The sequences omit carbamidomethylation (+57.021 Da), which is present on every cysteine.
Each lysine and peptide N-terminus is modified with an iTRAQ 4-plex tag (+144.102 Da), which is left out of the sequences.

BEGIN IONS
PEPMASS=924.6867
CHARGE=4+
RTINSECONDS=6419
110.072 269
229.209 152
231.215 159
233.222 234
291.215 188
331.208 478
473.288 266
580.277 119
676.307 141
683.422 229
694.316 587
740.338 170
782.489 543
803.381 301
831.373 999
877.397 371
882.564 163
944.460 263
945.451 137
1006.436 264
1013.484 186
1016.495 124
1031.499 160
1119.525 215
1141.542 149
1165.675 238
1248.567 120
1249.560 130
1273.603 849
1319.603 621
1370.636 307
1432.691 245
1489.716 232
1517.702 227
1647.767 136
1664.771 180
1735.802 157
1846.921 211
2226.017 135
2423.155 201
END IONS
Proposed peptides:
#1 FEGSEHISQNPFFAANQSQIAELEHYMDGVR, probability 0.99
Modified residues: only the fixed ones | Chemical formula: C160[13C]3H239N44[15N]O52S | Theoretical neutral mass: 3694.7232 Da | Bond coverage: 21 of 30 | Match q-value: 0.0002 | Residues the ladder does not order: F1-E5, N16-Q17, S18-Q19, Y26-D28, V30-R31
Ion assignments:
- immonium H, 110.072
- y3+, 331.208
- b9++, 580.277
- b5-H2O+, 676.307
- b5+, 694.316
- y6+, 740.338
- a6+, 803.381
- b6+, 831.373
- y7+, 877.397
- b7+, 944.460
- y16++, 945.451
- y8+, 1006.436
- b8-H2O+, 1013.484
- y18++, 1016.495
- b8+, 1031.499
- y9+, 1119.525
- b29+++, 1141.542
- y10+, 1248.567
- y10+ isotope, 1249.560
- b10+, 1273.603
- y11+, 1319.603
- b11+, 1370.636
- y12+, 1432.691
- a12+, 1489.716
- b12+, 1517.702
- y14+, 1647.767
- b13+, 1664.771
- b14+, 1735.802
- y21+, 2423.155

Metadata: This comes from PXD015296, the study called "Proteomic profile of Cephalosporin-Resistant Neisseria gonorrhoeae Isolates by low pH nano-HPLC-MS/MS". Sample: Neisseria gonorrhoeae. Digested with trypsin. MS/MS acquired on Q Exactive.